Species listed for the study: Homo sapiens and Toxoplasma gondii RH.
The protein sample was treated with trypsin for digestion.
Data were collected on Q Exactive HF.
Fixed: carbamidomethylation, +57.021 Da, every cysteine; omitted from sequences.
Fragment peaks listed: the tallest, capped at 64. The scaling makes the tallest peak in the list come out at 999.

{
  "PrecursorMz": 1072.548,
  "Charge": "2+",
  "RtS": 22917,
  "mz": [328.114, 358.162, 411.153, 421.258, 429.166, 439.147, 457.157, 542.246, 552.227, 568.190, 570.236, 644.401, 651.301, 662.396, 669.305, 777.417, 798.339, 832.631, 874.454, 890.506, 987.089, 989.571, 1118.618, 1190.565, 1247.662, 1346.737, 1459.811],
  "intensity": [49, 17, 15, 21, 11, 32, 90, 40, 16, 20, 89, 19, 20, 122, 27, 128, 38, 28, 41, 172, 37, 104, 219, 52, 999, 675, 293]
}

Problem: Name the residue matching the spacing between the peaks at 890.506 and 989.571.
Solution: Between the peaks lies a gap of 99.065, matching valine (V), for which the residue mass is 99.068.

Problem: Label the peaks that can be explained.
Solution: PDD internal = 328.114; DEL internal = 358.162; y3 = 421.258; EPDD internal = 457.157; PDDEL internal = 570.236; y5 = 662.396; PDDELV internal = 669.305; y6 = 777.417; b7 = 798.339; y7 = 890.506; y8 = 989.571; y9 = 1118.618; y10 = 1247.662; y11 = 1346.737; y12 = 1459.811

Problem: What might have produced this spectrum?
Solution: VEPDDELVEEVIDQLFVR
How sure: confident, 98%

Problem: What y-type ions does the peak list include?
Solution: y3, y5, y6, y7, y8, y9, y10, y11 and y12.